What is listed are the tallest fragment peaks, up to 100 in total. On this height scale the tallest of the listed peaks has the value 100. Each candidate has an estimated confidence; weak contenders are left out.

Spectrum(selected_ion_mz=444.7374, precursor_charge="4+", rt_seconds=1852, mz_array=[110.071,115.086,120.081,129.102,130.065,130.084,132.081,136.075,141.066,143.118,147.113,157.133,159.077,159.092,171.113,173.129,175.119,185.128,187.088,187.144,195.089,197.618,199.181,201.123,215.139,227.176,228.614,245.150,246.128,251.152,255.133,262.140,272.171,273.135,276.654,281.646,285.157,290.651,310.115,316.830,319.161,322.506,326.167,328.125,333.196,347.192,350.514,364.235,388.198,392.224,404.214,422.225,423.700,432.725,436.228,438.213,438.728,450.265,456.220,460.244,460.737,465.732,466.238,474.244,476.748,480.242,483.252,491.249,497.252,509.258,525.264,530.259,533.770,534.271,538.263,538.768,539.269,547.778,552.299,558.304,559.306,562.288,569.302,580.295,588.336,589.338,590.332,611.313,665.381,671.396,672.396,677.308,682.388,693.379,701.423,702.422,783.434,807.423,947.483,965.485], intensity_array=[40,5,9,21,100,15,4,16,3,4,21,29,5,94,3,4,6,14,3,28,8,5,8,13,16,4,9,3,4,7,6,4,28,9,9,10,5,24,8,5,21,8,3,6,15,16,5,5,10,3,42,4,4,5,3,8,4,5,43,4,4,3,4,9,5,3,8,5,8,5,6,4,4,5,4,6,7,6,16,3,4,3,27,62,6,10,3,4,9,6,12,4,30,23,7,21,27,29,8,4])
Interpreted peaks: imm(H) 110.071 | y1-H2O 129.102 | y1-NH3 130.084 | AS-H2O internal 141.066 | y1 147.113 | AI-CO internal 157.133 | AS internal 159.077 | imm(W) 159.092 | AI internal 185.128 | TL-CO internal 187.144 | HG internal 195.089 | LI-CO internal 199.181 | TL internal 215.139 | LI internal 227.176 | y4^2 228.614 | b5-H2O^2 246.128 | IH internal 251.152 | b5^2 255.133 | y2 262.140 | b6-H2O^2 281.646 | y5^2 285.157 | b6^2 290.651 | HGD internal 310.115 | y3 319.161 | b7^2 347.192 | LIH internal 364.235 | y7^2 392.224 | b8^2 404.214 | b4 422.225 | y4-H2O 438.213 | y4 456.220 | y8-NH3^2 476.748 | b5-H2O 491.249 | b9^2 497.252 | b5 509.258 | y9-NH3^2 533.770 | y9-NH3^2 M+1 534.271 | b10-H2O^2 538.768 | b10-NH3^2 539.269 | b10^2 547.778 | a6 552.299 | b6-H2O 562.288 | y5 569.302 | b6 580.295 | a7 665.381 | y6 682.388 | b7 693.379 | y7 783.434 | b8 807.423
ID: HRGASAINWTLIHGDK 99%
PTMs: none
Calculated mass: 1774.9227 Da
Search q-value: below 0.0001
Precursor neutral mass: 1774.920 Da
Order not shown by the fragments: H1-A4

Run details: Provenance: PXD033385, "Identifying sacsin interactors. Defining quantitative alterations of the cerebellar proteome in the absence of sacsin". Species in the dataset: Homo sapiens and Mus musculus. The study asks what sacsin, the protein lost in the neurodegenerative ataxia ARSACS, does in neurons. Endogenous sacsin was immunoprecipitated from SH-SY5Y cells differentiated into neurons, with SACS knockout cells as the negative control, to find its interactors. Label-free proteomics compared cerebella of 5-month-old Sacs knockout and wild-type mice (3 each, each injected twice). Sample conditions: strain: C57BL/6; material: cerebellum; genotype: wild type; extract: whole tissue lysate (8 M urea); method: Orbitrap Exploris 480. Proteins were digested with trypsin. Acquired with HCD fragmentation.